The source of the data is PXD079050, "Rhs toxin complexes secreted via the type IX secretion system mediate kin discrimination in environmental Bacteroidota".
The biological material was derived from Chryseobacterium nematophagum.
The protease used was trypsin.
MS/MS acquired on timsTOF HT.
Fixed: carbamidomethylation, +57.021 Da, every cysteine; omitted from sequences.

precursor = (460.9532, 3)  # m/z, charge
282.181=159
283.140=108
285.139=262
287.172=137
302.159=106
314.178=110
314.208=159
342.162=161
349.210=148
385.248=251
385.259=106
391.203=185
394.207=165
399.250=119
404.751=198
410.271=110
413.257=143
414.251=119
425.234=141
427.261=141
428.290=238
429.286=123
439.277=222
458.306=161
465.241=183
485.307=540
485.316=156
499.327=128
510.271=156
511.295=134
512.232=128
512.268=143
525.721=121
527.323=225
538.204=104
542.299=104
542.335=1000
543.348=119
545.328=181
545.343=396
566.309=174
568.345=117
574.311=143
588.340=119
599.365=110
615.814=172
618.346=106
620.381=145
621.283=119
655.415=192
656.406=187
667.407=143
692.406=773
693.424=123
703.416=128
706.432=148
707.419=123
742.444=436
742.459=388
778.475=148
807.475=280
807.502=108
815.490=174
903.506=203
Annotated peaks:
m/z 428.290: y4
m/z 485.307: y5
m/z 542.335: y6
m/z 655.415: y7
m/z 742.444: y8
m/z 314.208: y3-NH3
m/z 282.181: int PAL
m/z 283.140: int GGPA
Rank 1: LAVELISIGGPALK, probability 90%
Explained intensity: 23%
Observed mass: 1379.838 Da
Order not shown by the fragments: L1-I6, P11-K14